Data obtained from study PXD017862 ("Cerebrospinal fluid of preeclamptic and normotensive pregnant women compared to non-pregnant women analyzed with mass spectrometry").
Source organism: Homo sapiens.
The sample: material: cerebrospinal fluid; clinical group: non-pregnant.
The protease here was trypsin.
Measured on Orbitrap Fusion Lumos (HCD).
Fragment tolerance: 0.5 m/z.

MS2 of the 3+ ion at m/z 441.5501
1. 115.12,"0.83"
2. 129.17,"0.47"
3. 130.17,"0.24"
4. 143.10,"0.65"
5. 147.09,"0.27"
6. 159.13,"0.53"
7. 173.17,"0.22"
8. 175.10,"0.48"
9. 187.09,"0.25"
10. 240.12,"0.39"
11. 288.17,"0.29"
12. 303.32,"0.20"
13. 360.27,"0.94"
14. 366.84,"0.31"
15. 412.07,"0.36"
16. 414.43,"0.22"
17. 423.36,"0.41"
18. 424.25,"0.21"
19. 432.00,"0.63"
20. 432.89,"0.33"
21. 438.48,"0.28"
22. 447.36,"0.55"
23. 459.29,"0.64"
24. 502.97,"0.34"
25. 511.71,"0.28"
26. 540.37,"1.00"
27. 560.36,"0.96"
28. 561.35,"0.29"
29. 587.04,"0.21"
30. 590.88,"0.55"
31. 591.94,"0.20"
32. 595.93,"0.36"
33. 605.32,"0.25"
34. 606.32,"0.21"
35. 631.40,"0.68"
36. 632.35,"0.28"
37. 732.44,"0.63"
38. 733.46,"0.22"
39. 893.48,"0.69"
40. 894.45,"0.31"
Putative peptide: unidentified
Precursor neutral mass: 1321.628 Da